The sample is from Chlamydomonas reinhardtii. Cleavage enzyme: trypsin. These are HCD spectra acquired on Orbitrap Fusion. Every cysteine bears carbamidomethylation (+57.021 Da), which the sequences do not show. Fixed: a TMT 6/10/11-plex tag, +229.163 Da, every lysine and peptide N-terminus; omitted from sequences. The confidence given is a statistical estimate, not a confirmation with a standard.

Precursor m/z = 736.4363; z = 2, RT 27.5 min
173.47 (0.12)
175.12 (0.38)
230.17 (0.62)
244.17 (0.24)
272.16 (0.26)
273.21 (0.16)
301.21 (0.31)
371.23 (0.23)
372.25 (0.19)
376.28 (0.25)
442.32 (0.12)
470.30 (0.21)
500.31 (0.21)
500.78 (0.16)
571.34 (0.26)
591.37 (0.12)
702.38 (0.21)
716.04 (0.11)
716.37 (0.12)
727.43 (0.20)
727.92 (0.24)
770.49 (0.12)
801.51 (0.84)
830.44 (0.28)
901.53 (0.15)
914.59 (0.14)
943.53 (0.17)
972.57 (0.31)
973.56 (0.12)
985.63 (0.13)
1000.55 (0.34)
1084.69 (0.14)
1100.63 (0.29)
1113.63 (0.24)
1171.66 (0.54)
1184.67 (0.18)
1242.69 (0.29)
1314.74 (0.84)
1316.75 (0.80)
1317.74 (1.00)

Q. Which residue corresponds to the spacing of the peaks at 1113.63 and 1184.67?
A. Gap of 71.04 observed, consistent with residue mass 71.04 for alanine (A).

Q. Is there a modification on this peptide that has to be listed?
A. Negative.

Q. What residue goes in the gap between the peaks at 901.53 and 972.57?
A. The gap is 71.04, which matches alanine (A), residue mass 71.04.

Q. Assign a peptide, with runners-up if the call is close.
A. {"AAQAMQLGLALR": "99%"}

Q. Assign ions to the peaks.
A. 175.12: y1 | 230.17: whole tag | 273.21: a1 | 301.21: b1 | 372.25: b2 | 500.31: b3 | 571.34: b4 | 702.38: b5 | 727.43: prec-H2O++ | 727.92: prec-NH3++ | 770.49: y7 | 830.44: b6 | 901.53: y8 | 943.53: b7 | 972.57: y9 | 1000.55: b8 | 1100.63: y10 | 1113.63: b9 | 1171.66: y11 | 1184.67: b10

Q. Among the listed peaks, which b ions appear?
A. b1, b2, b3, b4, b5, b6, b7, b8, b9 and b10.

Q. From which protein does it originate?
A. 5-methyltetrahydropteroyltriglutamate--homocysteine methyltransferase (Q39586), residues 585 to 596; the same sequence is also encoded elsewhere (other genes: 1).